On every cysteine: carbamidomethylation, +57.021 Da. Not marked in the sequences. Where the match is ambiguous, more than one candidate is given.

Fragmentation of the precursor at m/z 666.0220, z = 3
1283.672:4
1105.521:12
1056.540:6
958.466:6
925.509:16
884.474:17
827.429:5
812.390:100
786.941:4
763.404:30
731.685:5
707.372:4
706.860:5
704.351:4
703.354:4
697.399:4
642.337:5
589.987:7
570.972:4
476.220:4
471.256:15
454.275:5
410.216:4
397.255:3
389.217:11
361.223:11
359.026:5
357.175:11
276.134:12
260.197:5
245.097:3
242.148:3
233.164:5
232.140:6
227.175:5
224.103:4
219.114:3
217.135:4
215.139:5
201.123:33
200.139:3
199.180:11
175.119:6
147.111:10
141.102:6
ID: DLK[GG]LENLMLDKDGHIK, 80%; DIK[GG]LENLMLDKDGHIK, 15%
These differ only by I and L, which have the same mass.
Measured neutral mass: 1995.044 Da
Peak annotations under the best match: 147.111 -> y1+, 260.197 -> y2+, 397.255 -> y3+, 454.275 -> y4+, 697.399 -> y6+, 925.509 -> y8+, 1056.540 -> y9+, 1283.672 -> y11+, 642.337 -> y11++, 706.860 -> y12++, 763.404 -> y13++, 884.474 -> y14++, 589.987 -> y14+++, 471.256 -> b3+, 827.429 -> b6+, 201.123 -> a2+, 357.175 -> int. LEN

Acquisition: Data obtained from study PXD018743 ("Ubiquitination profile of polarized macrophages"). This one is from Mus musculus. Digestion was done with trypsin. Fragment spectra were generated by HCD and measured on Q Exactive.